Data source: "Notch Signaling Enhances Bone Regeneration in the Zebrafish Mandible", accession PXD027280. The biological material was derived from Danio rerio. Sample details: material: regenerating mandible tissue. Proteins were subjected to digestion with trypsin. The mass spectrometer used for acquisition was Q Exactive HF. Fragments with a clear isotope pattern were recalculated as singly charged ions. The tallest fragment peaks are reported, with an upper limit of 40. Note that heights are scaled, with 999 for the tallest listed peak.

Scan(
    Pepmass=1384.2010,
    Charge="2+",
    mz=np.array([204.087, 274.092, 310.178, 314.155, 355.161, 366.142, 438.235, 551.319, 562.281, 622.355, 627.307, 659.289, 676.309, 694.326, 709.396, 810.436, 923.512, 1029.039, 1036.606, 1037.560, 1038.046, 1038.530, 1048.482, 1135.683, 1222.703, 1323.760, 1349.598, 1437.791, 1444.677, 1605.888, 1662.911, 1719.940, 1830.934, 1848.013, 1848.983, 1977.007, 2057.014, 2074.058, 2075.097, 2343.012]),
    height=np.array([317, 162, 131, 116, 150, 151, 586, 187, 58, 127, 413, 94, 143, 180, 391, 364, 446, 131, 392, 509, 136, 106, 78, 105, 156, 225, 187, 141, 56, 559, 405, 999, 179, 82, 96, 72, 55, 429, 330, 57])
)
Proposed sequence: ISMFTNPEQGGPANTSVLLTSAIGAYK [0.99]
Mods: none; Calculated mass: 2766.3898 Da; Intensity explained: 78%; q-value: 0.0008; Protein's organism: Danio rerio; Observed mass: 2766.387 Da
Ions assigned: y2 (310.178); b3-H2O (314.155); internal PEQ (355.161); y4 (438.235); y5 (551.319); b5-H2O (562.281); y6 (622.355); b6-H2O (676.309); b6 (694.326); y7 (709.396); y8 (810.436); y9 (923.512); y21-NH3(2+) (1029.039); y10 (1036.606); y21(2+) (1037.560); b9 (1048.482); y11 (1135.683); y12 (1222.703); y13 (1323.760); y14 (1437.791); b14 (1444.677); y16 (1605.888); y17 (1662.911); y18 (1719.940); y19-NH3 (1830.934); y19 (1848.013); y20 (1977.007); y21-NH3 (2057.014); y21 (2074.058)